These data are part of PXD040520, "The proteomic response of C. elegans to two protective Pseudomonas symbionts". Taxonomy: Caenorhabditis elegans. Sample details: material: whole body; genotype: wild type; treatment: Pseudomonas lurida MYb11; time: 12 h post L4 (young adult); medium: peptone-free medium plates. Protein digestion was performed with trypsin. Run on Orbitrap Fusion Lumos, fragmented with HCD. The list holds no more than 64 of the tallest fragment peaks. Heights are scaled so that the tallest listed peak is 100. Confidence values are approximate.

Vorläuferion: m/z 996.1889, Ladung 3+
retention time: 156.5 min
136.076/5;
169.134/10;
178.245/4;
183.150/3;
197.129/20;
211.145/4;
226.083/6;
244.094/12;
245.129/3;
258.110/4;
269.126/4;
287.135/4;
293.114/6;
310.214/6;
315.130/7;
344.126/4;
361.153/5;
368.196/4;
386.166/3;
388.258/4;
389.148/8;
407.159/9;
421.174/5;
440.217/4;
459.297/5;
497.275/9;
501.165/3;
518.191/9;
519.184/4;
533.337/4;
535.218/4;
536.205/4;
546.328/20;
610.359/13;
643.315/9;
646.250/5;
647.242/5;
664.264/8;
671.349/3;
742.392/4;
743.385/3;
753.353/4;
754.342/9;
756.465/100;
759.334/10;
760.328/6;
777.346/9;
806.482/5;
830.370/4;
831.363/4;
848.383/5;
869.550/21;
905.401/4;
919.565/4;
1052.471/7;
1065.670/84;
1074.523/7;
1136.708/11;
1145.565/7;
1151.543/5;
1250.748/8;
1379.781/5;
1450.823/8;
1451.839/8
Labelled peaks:
  388.258 y3 +QLK
  459.297 y4 +A
  546.328 y5 +S
  756.465 y7 +PI
  869.550 y8 +I
  1065.670 y10 +PV
  533.337 y10++
  1136.708 y11 +A
  1250.748 y12 +N
  1379.781 y13 +E
  1450.823 y14 +A
  244.094 b2 +EN
  407.159 b3 +Y
  536.205 b4 +E
  664.264 b5 +Q
  777.346 b6 +I
  848.383 b7 +A
  905.401 b8 +G
  1052.471 b9 +F
  1151.543 b10 +V
  226.083 b2-H2O
  389.148 b3-H2O
  518.191 b4-H2O
  646.250 b5-H2O
  647.242 b5-NH3
  759.334 b6-H2O
  760.328 b6-NH3
  830.370 b7-H2O
  831.363 b7-NH3
  169.134 PV-CO internal
  183.150 IP-CO internal
  197.129 PV internal
  211.145 IP internal
  258.110 EQ internal
  269.126 QGT-H2O internal
  287.135 QGT internal
  293.114 YE internal
  310.214 PVI internal
  315.130 AEN internal
  386.166 AENA internal
  421.174 YEQ internal
  497.275 PISAQ internal
  535.218 NYEQ internal
  610.359 PISAQL internal
  136.076 imm Y
  1451.839 y14 iso1
Candidates:
  ENYEQIAGFVQGTVAENAPVIPISAQLK (secure)
Modifications: none | Calculated monoisotopic mass: 2985.5448 Da | Cleavages seen: 19 of 27 | Organism: Caenorhabditis elegans | Order taken from the database: E1-N2, Q11-V14, P19-V20, P22-I23, Q26-K28